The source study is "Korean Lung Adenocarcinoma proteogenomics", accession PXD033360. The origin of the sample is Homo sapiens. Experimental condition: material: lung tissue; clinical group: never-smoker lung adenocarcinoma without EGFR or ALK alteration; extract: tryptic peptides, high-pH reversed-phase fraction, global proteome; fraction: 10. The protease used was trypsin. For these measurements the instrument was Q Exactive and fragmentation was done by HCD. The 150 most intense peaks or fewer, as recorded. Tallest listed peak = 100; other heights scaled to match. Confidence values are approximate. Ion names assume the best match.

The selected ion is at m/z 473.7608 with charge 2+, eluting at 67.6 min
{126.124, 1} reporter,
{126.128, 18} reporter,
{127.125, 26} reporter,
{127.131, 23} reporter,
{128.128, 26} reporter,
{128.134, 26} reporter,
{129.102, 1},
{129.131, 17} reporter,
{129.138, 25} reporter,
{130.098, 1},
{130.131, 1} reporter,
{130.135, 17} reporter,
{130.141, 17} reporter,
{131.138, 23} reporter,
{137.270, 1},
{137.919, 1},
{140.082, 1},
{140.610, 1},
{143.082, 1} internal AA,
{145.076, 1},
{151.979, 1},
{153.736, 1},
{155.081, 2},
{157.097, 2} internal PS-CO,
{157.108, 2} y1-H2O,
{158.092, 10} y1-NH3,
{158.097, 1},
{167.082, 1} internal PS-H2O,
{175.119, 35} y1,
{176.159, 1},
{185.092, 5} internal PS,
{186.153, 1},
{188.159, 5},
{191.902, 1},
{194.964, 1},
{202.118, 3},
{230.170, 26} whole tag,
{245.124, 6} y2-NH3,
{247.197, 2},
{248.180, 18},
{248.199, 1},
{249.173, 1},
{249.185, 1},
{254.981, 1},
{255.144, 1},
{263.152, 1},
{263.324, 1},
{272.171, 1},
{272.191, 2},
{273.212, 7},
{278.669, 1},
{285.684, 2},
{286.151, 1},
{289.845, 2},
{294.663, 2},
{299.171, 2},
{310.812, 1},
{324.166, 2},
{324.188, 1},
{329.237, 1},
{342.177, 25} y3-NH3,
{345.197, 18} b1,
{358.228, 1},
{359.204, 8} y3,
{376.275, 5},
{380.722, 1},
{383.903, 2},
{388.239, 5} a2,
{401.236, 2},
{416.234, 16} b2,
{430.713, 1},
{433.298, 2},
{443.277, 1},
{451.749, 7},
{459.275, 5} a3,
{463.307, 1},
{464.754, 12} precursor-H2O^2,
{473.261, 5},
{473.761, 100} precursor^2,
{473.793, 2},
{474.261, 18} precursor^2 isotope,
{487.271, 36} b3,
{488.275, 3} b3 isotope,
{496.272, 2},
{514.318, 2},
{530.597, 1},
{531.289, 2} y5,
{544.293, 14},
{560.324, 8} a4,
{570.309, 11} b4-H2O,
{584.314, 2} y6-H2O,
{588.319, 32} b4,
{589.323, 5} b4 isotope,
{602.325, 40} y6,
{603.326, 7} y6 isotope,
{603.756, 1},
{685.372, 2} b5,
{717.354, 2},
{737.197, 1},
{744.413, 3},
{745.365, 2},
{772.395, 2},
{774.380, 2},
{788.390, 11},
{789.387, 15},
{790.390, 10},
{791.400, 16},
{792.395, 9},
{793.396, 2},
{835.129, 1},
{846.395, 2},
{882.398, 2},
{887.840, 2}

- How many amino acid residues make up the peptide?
  The peptide has 7 residues.

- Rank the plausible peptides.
  (tmt)-DAATPSR
Confidence: secure

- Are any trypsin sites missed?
  None.